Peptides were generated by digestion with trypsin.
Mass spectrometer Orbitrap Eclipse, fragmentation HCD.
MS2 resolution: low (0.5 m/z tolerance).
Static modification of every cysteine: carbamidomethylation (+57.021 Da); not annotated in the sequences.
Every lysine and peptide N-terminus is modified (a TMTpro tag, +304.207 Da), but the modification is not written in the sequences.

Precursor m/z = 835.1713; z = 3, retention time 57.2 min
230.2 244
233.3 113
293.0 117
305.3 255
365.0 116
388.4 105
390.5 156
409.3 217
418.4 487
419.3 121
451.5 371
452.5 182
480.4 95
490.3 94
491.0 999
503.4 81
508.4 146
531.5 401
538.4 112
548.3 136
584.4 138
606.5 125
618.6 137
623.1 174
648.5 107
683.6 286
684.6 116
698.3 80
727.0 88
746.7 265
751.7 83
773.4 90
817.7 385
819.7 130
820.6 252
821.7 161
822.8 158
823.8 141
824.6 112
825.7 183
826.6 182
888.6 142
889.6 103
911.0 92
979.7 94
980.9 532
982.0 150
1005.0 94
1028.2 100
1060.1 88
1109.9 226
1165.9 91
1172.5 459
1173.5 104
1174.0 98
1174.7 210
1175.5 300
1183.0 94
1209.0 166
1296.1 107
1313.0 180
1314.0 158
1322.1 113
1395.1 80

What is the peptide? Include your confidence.
LISQAYEVLSDPKK 0.99

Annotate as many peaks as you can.
451.5 → y1
980.9 → y3
1183.0 → y5
1296.1 → y6
1395.1 → y7
698.3 → y7^2
418.4 → b1
531.5 → b2
618.6 → b3
746.7 → b4
817.7 → b5
1109.9 → b7
1209.0 → b8
1322.1 → b9
1165.9 → y5-NH3
390.5 → a1
491.0 → y3^2 or b6^2
419.3 → b1+i
982.0 → y3+i